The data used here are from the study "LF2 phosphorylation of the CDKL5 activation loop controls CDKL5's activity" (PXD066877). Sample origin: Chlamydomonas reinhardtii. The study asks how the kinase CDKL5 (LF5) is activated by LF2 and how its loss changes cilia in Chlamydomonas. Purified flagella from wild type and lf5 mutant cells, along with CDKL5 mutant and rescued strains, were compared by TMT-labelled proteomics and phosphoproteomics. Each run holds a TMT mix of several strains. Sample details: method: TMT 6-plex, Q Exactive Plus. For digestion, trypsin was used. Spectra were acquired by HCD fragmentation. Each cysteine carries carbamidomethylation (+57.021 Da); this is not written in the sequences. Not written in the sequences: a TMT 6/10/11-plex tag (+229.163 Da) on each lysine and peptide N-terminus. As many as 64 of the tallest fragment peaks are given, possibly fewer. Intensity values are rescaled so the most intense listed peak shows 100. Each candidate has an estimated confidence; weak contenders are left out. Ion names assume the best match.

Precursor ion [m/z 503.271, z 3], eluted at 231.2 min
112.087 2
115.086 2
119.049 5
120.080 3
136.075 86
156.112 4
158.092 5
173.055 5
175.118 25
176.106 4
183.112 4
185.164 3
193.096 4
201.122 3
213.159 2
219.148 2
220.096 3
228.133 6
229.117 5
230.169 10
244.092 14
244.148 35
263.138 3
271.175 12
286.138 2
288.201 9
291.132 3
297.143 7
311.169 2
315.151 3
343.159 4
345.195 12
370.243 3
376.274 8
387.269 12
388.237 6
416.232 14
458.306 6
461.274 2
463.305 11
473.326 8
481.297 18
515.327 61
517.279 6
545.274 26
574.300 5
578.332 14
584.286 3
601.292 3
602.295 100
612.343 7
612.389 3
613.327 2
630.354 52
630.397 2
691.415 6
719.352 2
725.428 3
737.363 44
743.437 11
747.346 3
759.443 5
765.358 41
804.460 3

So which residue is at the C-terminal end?
Residue: arginine (R).

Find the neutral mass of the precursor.
It is 1506.791 Da, since (m/z − 1.00728) × 3 gives that value.

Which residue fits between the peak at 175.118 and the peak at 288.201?
The step is 113.083; leucine or isoleucine (L/I) has residue mass 113.084 and matches it.

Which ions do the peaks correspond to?
175.12 → y1 +R
288.20 → y2 +L
387.27 → y3 +V
458.31 → y4 +A
515.33 → y5 +G
630.35 → y6 +D
743.44 → y7 +L
345.20 → b1 +D
416.23 → b2 +A
545.27 → b3 +E
602.30 → b4 +G
765.36 → b5 +Y
158.09 → y1-NH3
271.18 → y2-NH3
370.24 → y3-NH3
612.34 → y6-H2O
613.33 → y6-NH3
725.43 → y7-H2O
584.29 → b4-H2O
747.35 → b5-H2O
388.24 → a2
517.28 → a3
574.30 → a4
737.36 → a5
173.06 → internal-DG
185.16 → internal-VL-CO
201.12 → internal-LD-CO
213.16 → internal-VL
228.13 → internal-GAV
229.12 → internal-LD
244.09 → internal-DGA
286.14 → internal-LDG
343.16 → internal-DGAV
112.09 → imm(R-NH3)
136.08 → imm(Y)
230.17 → cleaved tag

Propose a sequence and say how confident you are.
DAEGYLDGAVLR
Estimated probability: 0.99

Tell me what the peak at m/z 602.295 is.
The peak at m/z 602.295 is the ion b4, which here means the first 4 residues (DAEG), charge 1+.

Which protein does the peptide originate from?
Flagellar associated protein (CHLRE_12g518050v5, A0A2K3D3W4), residues 460 to 471.

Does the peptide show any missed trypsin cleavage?
No.